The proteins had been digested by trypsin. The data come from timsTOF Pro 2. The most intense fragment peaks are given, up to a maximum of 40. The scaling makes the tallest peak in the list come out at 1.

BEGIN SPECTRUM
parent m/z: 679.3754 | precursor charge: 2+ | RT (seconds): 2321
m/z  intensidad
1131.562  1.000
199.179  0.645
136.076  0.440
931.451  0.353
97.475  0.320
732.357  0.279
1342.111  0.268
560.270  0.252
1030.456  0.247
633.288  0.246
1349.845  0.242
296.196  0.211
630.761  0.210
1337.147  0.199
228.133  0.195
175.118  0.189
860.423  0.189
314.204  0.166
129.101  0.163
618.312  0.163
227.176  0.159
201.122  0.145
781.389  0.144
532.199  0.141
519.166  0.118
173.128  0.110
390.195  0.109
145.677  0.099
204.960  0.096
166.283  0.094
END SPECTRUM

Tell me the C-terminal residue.
That is arginine (R).

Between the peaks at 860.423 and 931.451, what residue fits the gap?
Observed 71.028, residue mass 71.037, matched to alanine (A).

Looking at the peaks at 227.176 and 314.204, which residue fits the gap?
Difference 87.028, in line with serine (S) (residue mass 87.032).

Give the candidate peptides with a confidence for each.
ILSIANQETVNR (confident)

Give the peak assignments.
175.12 is y1 +R; 618.31 is y5; 860.42 is y7 +NQ; 931.45 is y8 +A; 1131.56 is y10 +SI; 227.18 is b2 +IL; 314.20 is b3 +S; 296.20 is b3-18; 199.18 is a2; 173.13 is int(LS-28); 201.12 is int(LS)